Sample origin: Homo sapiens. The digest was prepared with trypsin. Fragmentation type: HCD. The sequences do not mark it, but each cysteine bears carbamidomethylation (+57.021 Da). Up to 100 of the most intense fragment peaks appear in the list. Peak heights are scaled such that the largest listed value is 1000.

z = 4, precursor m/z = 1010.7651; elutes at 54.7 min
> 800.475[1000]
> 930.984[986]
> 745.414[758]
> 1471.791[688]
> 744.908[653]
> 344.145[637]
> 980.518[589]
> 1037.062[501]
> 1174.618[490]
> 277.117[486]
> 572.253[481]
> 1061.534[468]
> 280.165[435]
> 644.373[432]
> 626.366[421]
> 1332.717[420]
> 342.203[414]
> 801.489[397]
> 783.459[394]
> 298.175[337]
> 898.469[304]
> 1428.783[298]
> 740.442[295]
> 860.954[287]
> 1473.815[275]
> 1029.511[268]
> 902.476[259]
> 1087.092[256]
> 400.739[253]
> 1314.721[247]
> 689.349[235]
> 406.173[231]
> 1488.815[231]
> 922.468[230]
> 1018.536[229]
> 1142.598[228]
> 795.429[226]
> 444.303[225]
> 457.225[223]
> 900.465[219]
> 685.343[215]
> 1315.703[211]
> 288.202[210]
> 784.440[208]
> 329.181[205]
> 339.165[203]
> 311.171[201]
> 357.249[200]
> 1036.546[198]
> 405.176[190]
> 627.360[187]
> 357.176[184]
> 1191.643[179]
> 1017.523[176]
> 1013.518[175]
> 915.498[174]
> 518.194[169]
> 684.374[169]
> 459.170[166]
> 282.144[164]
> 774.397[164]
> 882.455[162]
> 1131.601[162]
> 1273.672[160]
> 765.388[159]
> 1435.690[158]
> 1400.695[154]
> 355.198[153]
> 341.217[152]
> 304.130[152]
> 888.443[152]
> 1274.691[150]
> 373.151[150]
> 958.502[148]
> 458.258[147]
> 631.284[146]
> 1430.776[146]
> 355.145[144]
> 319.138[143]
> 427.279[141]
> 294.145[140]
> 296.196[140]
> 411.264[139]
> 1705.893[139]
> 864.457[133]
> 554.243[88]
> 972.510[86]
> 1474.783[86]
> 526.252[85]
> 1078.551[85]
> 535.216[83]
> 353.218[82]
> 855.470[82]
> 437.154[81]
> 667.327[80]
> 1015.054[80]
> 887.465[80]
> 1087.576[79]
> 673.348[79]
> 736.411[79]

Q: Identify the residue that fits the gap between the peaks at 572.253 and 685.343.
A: A residue mass of 113.084, that of leucine or isoleucine (L/I), matches the observed gap of 113.090.

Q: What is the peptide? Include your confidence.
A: DLIDDLKSELSGNFEQVIVGM(ox)MTPTVLYDVQELRR (probable, 95%)

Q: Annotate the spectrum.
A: internal PTV-H2O (280.165) | internal PTV (298.175) | internal VGM(ox) (304.130) | internal GNF (319.138) | internal EQV-H2O (339.165) | internal QVI (341.217) | b3 (342.203) | internal IDD (344.145) | internal EQV (357.176) | y6^2+ (400.739) | internal FEQ (405.176) | internal SGNF (406.173) | y3-NH3 (427.279) | internal GM(ox)MT (437.154) | y3 (444.303) | b4 (457.225) | y7^2+ (458.258) | b5-H2O (554.243) | b5 (572.253) | b6-H2O (667.327) | y5-NH3 (684.374) | b6 (685.343) | internal PTVLYD (689.349) | y12-NH3^2+ (736.411) | y12^2+ (744.908) | y12^2+ iso1 (745.414) | b14-H2O^2+ (765.388) | b14^2+ (774.397) | y6-NH3 (783.459) | y13^2+ (795.429) | y6 (800.475) | y14^2+ (860.954) | b8-H2O (882.455) | y7-NH3 (898.469) | b8 (900.465) | y7 (915.498) | b9 (1029.511) | y8-NH3 (1061.534) | y8 (1078.551) | b10 (1142.598) | y9-NH3 (1174.618) | y9 (1191.643) | y10-NH3 (1273.672) | b13 (1400.695) | y12-NH3 (1471.791) | y12 (1488.815)

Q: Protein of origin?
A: Annexin A4 (ANXA4, P09525), residues 63 to 97.

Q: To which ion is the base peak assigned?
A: The peak at m/z 800.475 belongs to y6, i.e. the last 6 residues (VQELRR), charge 1+.

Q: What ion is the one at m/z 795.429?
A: The signal at m/z 795.429 corresponds to y13^2+, namely the last 13 residues (TPTVLYDVQELRR), charge 2+.

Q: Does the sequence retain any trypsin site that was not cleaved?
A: Yes, 2; the enzyme did not cut after K7 and R34.